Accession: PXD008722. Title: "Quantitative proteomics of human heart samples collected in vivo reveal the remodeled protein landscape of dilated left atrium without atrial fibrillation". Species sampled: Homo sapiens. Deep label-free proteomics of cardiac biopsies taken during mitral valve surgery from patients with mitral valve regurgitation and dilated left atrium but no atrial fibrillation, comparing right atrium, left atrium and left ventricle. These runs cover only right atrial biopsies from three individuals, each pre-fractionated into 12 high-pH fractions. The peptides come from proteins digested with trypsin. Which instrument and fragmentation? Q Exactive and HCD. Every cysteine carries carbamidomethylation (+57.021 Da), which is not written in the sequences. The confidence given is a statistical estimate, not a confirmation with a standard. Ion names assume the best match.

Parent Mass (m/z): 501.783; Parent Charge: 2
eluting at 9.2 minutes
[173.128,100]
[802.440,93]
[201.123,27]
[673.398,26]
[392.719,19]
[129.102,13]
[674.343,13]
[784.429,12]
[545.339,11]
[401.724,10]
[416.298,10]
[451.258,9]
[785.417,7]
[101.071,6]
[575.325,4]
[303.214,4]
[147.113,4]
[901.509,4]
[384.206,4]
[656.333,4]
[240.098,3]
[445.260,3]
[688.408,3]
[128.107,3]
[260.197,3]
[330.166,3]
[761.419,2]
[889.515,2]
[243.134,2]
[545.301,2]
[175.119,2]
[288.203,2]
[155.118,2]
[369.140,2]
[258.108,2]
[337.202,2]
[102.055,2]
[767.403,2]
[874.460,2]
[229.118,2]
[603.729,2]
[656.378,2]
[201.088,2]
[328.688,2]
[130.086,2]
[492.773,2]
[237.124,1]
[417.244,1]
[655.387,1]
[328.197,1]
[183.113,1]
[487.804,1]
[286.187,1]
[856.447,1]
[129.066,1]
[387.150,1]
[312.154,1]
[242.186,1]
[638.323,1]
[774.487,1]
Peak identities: y1 at 147.113, y2 at 303.214, y3 at 416.298, y4 at 545.339, y5 at 673.398, y5++ at 337.202, y6 at 802.440, y6++ at 401.724, y7 at 901.509, y7++ at 451.258, b2 at 201.123, b3 at 330.166, b7 at 856.447, y1-H2O at 129.102, y1-NH3 at 130.086, y2-NH3 at 286.187, y5-H2O at 655.387, y5-NH3 at 656.378, y5-H2O++ at 328.197, y5-NH3++ at 328.688, y6-H2O at 784.429, y6-NH3 at 785.417, y6-H2O++ at 392.719, b2-H2O at 183.113, b3-H2O at 312.154, a2 at 173.128, prec-H2O++ at 492.773, internal VE at 229.118, internal EQ-H2O at 240.098, internal EI at 243.134, internal EQ at 258.108, internal EQE-H2O at 369.140, internal EQE at 387.150, immonium Q at 101.071, immonium E at 102.055
Sequence: TVEQEIRK, 99%
Calculated mass: 1001.5506 Da
Explained intensity: 86%
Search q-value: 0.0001
Order taken from the database: none